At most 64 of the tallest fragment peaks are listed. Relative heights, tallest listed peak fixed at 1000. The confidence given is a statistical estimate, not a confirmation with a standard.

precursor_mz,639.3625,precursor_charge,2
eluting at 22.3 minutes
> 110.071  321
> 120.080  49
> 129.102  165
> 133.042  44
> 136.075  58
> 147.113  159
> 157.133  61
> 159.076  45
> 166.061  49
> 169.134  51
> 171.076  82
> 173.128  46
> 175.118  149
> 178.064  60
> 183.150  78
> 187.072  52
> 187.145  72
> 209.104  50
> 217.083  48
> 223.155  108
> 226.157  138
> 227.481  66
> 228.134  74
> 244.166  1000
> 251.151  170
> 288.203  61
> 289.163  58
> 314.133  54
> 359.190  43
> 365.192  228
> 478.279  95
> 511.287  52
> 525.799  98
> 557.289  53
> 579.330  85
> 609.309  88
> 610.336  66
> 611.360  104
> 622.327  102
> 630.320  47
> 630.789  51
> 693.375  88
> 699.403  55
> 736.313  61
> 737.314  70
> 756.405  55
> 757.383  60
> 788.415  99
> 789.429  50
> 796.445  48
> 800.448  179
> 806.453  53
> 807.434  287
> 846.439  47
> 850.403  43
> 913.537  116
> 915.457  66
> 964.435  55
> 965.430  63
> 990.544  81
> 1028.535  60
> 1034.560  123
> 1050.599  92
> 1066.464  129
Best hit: VQHLTGGLIDPK
Confidence: confident, 99%
Could also be: none found
PTMs: none; Molecular formula: C57H96N16O17; Theoretical neutral mass: 1276.7139 Da; Error: -2.7 ppm; Backbone bonds with an ion: 9 of 11; From protein: Envoplakin (EVPL, E1B9N6); Location: 1921-1932; Species: Bos taurus; Precursor neutral mass: 1276.710 Da; Order not shown by the fragments: V1-Q2
Ions assigned: 147.113 -> y1 | 244.166 -> y2 | 359.190 -> y3 | 699.403 -> y7 | 800.448 -> y8 | 913.537 -> y9 | 1050.599 -> y10 | 525.799 -> y10++ | 228.134 -> b2 | 365.192 -> b3 | 478.279 -> b4 | 579.330 -> b5 | 693.375 -> b7 | 806.453 -> b8 | 1034.560 -> b10 | 129.102 -> y1-H2O | 226.157 -> y2-H2O | 789.429 -> b8-NH3 | 159.076 -> TG internal | 223.155 -> HL-CO internal | 251.151 -> HL internal | 110.071 -> imm H

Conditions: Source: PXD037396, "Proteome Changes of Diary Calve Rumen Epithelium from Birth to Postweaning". organism=Bos taurus. The sample: strain: Holstein; material: rumen epithelium. The sample was digested using trypsin. Mass spectrometer: Q Exactive HF. Fragmentation method: HCD.